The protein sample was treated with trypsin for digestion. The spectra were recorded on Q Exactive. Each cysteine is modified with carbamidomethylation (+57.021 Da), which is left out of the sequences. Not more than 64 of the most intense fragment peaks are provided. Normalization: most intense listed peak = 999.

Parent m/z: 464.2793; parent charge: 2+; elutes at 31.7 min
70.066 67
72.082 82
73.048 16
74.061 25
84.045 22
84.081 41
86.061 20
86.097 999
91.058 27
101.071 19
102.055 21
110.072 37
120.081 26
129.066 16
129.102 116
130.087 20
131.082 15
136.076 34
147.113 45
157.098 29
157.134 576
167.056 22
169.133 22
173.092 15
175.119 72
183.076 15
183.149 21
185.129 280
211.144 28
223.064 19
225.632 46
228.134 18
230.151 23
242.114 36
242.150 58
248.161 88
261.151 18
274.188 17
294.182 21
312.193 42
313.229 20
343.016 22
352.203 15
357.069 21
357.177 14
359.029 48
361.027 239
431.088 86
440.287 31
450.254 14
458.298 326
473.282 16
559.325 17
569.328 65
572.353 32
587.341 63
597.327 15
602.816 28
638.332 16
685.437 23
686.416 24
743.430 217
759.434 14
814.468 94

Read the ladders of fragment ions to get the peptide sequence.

With m/z 464.2793 and charge 2+, the precursor has a neutral mass of 926.544 Da.

Take water plus a proton (19.018) as the start and read the y series from the C-terminus:
y1 147.113: +128.095 = K
y2 248.161: +101.048 = T
y4 458.298: +210.137 = possibly L/I + P (order not shown)
y5 587.341: +129.043 = E
y 743.430: +156.089 = possibly R, or G + V (order not shown)
y 814.468: +71.038 = A
Mass difference, last y ion to MH+: 113.08 = L/I

b ions: N-terminus first, starting mass one proton (1.007):
b2 185.129: +184.122 = possibly A + L/I (order not shown)
b3 242.150: +57.021 = G

Across the two ladders, b 242.150 to the complement of y 587.341: 99.07 = V

From these steps alone: LAGVE(210.137 Da)TK. Any L could be I.

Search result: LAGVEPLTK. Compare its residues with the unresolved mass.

Gap 210.137 -> PL (210.137)
The peptide's calculated mass is 926.544 Da.

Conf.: 0.99
Explained peaks: 70.066 -> immonium P, 72.082 -> immonium V, 74.061 -> immonium T, 84.045 -> immonium E-H2O, 84.081 -> immonium K-NH3, 86.097 -> immonium L/I, 101.071 -> int AG-CO, 102.055 -> immonium E, 129.066 -> int AG, 129.102 -> y1-H2O, 130.087 -> y1-NH3, 147.113 -> y1, 157.098 -> int GV, 157.134 -> a2, 183.149 -> int PL-CO, 185.129 -> b2, 211.144 -> int PL, 228.134 -> int AGV, 230.151 -> y2-H2O, 242.150 -> b3, 248.161 -> y2, 294.182 -> int PLT-H2O, 312.193 -> int PLT, 357.177 -> int AGVE, 440.287 -> y4-H2O, 458.298 -> y4, 569.328 -> y5-H2O, 587.341 -> y5, 743.430 -> y7, 814.468 -> y8